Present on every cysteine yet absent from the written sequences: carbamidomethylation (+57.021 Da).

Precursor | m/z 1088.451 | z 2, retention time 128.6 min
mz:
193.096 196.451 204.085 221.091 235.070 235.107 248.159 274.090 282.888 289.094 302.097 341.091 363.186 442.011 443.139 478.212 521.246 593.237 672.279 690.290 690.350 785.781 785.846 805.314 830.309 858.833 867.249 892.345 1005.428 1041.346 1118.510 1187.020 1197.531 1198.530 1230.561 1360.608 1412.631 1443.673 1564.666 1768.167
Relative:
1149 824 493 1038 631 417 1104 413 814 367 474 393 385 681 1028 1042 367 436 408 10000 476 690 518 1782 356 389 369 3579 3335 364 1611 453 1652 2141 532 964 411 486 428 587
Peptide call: GYFDEGM[+15.9949]NQILSDPDDDTK (confidence 99%)
Calculated monoisotopic mass: 2174.8950 Da
Cleavages seen: 12 of 18
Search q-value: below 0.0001
Protein: Epiplakin 1 (EPPK1, A0A671YTV5)
Species: Sparus aurata
Neutral mass: 2174.887 Da
Order not fixed by the main ion series: G1-Y2, F3-E5, G6-M7, N8-Q9, T18-K19
Identified fragments:
- a2, 193.096
- b2, 221.091
- y2, 248.159
- int. DEG, 302.097
- y3, 363.186
- int. DPDD, 443.139
- y4, 478.212
- y5, 593.237
- y6-H2O, 672.279
- y6, 690.290
- y7, 805.314
- y8, 892.345
- y9, 1005.428
- b9-NH3, 1041.346
- y10, 1118.510
- y12, 1360.608
- y14, 1564.666

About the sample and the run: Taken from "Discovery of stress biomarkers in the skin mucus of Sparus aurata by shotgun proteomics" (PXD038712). Organism(s): Sparus aurata. Sample conditions: material: skin mucus; treatment: hypoxia. Digestion protease: trypsin. Analysis was carried out on Q Exactive.